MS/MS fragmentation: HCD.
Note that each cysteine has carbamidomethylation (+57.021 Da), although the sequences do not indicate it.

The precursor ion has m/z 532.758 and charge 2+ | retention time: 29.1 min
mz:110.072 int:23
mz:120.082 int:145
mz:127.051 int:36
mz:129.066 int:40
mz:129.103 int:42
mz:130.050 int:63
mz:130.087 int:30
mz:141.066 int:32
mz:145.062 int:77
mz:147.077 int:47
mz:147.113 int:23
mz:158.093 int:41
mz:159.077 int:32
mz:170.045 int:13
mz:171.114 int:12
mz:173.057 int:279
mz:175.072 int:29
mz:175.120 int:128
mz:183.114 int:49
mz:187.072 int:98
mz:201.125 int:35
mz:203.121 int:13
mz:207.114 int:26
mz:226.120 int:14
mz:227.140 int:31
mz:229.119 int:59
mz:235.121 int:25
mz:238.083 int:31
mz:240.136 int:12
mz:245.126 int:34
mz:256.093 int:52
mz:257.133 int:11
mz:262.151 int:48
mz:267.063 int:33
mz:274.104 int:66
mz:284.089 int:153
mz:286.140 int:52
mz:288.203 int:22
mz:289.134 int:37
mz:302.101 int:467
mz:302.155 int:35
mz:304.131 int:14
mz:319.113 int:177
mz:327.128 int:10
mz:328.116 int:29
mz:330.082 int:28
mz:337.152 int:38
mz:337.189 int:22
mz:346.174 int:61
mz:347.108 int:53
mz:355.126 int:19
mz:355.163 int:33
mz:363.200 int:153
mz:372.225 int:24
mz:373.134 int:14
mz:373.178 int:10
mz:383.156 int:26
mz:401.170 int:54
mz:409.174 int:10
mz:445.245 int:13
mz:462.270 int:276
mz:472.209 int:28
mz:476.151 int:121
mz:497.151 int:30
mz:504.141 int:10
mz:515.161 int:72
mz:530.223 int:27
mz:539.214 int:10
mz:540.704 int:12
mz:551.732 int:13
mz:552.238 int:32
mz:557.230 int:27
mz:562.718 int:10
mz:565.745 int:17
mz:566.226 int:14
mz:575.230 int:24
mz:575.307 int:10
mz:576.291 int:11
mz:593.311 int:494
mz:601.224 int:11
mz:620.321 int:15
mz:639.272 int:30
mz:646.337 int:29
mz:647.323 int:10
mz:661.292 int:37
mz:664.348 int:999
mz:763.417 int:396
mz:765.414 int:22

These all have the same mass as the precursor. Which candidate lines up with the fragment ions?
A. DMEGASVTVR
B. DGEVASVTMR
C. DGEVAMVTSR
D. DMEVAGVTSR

Candidate C. Totals of matched b and y ions: 1 for A, 8 for B, 11 for C and 4 for D.

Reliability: 0.99
Marked peaks:
mz,ion
145.06,a2
158.09,y1-NH3
159.08,int. GE-CO
171.11,int. VA
173.06,b2
175.12,y1
183.11,int. VT-H2O
187.07,int. GE
201.13,int. VT
229.12,int. EV
245.13,y2-NH3
262.15,y2
274.10,a3
284.09,b3-H2O
286.14,int. GEV
302.10,b3
302.16,int. VAM
346.17,y3-NH3
363.20,y3
383.16,b4-H2O
401.17,b4
445.25,y4-NH3
462.27,y4
472.21,b5
593.31,y5
646.34,y6-H2O
647.32,y6-NH3
664.35,y6
763.42,y7